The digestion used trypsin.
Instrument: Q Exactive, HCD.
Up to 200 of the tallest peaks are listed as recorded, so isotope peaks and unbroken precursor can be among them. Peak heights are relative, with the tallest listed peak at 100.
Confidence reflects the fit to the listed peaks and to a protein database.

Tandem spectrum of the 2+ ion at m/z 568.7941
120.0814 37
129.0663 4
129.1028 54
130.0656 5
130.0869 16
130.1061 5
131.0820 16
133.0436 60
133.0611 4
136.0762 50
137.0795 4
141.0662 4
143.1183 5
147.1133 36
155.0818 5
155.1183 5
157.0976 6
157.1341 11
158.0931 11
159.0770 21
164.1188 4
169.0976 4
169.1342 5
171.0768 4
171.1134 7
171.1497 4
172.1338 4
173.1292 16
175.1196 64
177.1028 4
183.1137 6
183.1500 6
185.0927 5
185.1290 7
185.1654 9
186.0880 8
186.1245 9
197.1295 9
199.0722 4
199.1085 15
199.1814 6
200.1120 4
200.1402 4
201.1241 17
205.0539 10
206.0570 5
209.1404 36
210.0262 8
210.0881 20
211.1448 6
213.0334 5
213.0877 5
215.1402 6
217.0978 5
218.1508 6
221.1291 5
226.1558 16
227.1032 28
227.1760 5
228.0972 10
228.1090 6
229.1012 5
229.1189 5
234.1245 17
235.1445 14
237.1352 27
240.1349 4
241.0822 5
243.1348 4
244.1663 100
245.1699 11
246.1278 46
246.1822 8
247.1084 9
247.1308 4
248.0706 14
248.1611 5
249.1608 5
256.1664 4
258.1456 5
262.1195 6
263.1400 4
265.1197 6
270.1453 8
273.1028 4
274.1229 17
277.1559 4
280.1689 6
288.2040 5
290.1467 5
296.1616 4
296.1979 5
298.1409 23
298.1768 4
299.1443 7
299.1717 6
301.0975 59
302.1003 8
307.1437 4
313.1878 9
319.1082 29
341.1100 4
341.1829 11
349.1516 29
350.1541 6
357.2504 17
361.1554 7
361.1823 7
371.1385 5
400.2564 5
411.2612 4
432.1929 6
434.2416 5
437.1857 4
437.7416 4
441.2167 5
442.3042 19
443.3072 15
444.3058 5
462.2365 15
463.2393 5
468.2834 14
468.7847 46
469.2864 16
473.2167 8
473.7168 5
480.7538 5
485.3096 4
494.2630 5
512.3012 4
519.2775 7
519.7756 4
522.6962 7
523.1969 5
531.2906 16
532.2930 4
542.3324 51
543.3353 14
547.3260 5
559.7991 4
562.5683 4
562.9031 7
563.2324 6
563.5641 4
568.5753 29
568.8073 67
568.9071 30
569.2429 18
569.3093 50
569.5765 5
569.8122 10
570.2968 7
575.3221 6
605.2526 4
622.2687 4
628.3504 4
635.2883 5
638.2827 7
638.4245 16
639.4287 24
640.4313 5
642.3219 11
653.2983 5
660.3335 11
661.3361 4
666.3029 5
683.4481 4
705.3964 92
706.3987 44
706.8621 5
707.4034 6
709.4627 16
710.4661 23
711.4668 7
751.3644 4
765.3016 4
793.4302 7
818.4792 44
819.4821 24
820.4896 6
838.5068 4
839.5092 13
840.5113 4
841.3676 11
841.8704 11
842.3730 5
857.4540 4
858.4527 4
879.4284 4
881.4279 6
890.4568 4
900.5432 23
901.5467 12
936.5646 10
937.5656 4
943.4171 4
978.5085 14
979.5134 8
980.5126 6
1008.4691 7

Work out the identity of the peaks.
147.1133 y1 +K, 244.1663 y2 +P, 357.2504 y3 +L, 485.3096 y4 +Q, 542.3324 y5 +G, 705.3964 y6 +Y, 818.4792 y7 +L, 978.5085 y8 +C[+57.0215], 159.0770 b2 +AS, 319.1082 b3 +C[+57.0215], 432.1929 b4 +L, 129.1028 y1-H2O, 130.0869 y1-NH3, 226.1558 y2-H2O, 468.2834 y4-NH3, 141.0662 b2-H2O, 301.0975 b3-H2O, 131.0820 a2, 299.1717 internal GQL, 349.1516 internal YGQ, 361.1554 internal SC[+57.0215]L, 437.1857 internal C[+57.0215]LY, 462.2365 internal LYGQ, 133.0436 imm. C(cam), 136.0762 imm. Y, 130.1061 y1-H2O M+1, 137.0795 imm. Y M+1, 245.1699 y2 M+1, 302.1003 b3-H2O M+1, 350.1541 internal YGQ M+1, 463.2393 internal LYGQ M+1, 543.3353 y5 M+1, 706.3987 y6 M+1, 707.4034 y6 M+2, 819.4821 y7 M+1, 820.4896 y7 M+2, 979.5134 y8 M+1, 980.5126 y8 M+2

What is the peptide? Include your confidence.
{"ASC[+57.0215]LYGQLPK": "99%"}

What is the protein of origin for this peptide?
Glutathione S-transferase P (GSTP1, P09211), residues 46 to 55.

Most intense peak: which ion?
It is y2 at m/z 244.1663: the last 2 residues (PK), charge 1+.

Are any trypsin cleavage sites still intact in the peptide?
No, none.